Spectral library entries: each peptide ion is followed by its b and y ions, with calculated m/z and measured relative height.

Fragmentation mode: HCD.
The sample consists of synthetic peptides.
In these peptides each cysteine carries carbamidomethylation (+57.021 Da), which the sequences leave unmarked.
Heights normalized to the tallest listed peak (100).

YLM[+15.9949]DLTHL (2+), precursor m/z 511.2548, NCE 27
m/z 132.102: 14.0 y1
m/z 269.161: 22.0 y2
m/z 277.155: 29.0 b2
m/z 370.208: 14.0 y3
m/z 373.181: 12.0 y6^2
m/z 424.190: 5.0 b3
m/z 429.723: 30.0 y7^2
m/z 445.707: 5.0 b7^2
m/z 483.293: 4.0 y4
m/z 598.320: 26.0 y5
m/z 745.355: 100.0 y6
m/z 858.439: 19.0 y7

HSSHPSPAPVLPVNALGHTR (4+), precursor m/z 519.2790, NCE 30
m/z 175.119: 5.0 y1
m/z 207.116: 3.0 y3^2
m/z 225.098: 9.0 b2
m/z 276.167: 8.0 y2
m/z 292.169: 3.0 y5^2
m/z 317.141: 40.0 b6^2
m/z 384.709: 9.0 y7^2
m/z 401.186: 42.0 b8^2
m/z 403.212: 3.0 b12^3
m/z 413.226: 3.0 y3
m/z 425.251: 13.0 y12^3
m/z 449.189: 28.0 b4
m/z 449.712: 25.0 b9^2
m/z 470.247: 49.0 y4
m/z 474.249: 4.0 b14^3
m/z 481.281: 2.0 y14^3
m/z 482.770: 30.0 y9^2
m/z 499.246: 100.0 b10^2
m/z 539.312: 17.0 y10^2
m/z 555.788: 81.0 b11^2
m/z 583.331: 30.0 y5
m/z 588.329: 4.0 y17^3
m/z 604.315: 5.0 b12^2
m/z 633.274: 15.0 b6
m/z 637.372: 30.0 y12^2
m/z 654.368: 23.0 y6
m/z 710.870: 4.0 b14^2
m/z 721.417: 11.0 y14^2
m/z 746.389: 4.0 b15^2
m/z 768.411: 55.0 y7
m/z 801.364: 23.0 b8
m/z 867.480: 15.0 y8
m/z 964.532: 55.0 y9
m/z 997.485: 10.0 b10
m/z 1077.616: 4.0 y10
m/z 1110.569: 7.0 b11

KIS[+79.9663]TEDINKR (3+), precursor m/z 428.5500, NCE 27
m/z 175.119: 20.0 y1
m/z 209.132: 12.0 y3^2
m/z 242.186: 16.0 b2
m/z 265.674: 78.0 y4^2
m/z 303.214: 23.0 y2
m/z 323.188: 35.0 y5^2
m/z 387.709: 5.0 y6^2
m/z 417.257: 100.0 y3
m/z 438.233: 17.0 y7^2
m/z 521.732: 12.0 y8^2
m/z 578.274: 3.0 y9^2
m/z 645.368: 30.0 y5
m/z 754.302: 42.0 b6
m/z 774.410: 5.0 y6
m/z 867.386: 3.0 b7

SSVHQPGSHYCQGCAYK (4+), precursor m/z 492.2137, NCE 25
m/z 147.113: 13.0 y1
m/z 175.071: 24.0 b2
m/z 206.103: 2.0 b4^2
m/z 270.132: 11.0 b5^2
m/z 299.636: 3.0 y5^2
m/z 310.176: 9.0 y2
m/z 381.213: 13.0 y3
m/z 411.199: 8.0 b4
m/z 414.177: 3.0 b11^3
m/z 444.182: 2.0 y11^3
m/z 459.215: 4.0 b9^2
m/z 475.870: 4.0 b13^3
m/z 476.533: 13.0 y12^3
m/z 525.213: 6.0 y8^2
m/z 539.257: 11.0 b5
m/z 540.747: 2.0 b10^2
m/z 541.244: 11.0 y4
m/z 564.905: 45.0 y14^3
m/z 597.928: 100.0 y15^3
m/z 598.265: 98.0 y5
m/z 620.762: 12.0 b11^2
m/z 626.939: 82.0 y16^3
m/z 637.258: 5.0 y10^2
m/z 665.769: 8.0 y11^2
m/z 684.791: 5.0 b12^2
m/z 713.302: 7.0 b13^2
m/z 714.295: 79.0 y12^2
m/z 726.324: 5.0 y6
m/z 778.324: 13.0 y13^2
m/z 828.836: 3.0 b15^2
m/z 846.854: 3.0 y14^2
m/z 886.355: 4.0 y7
m/z 1049.418: 4.0 y8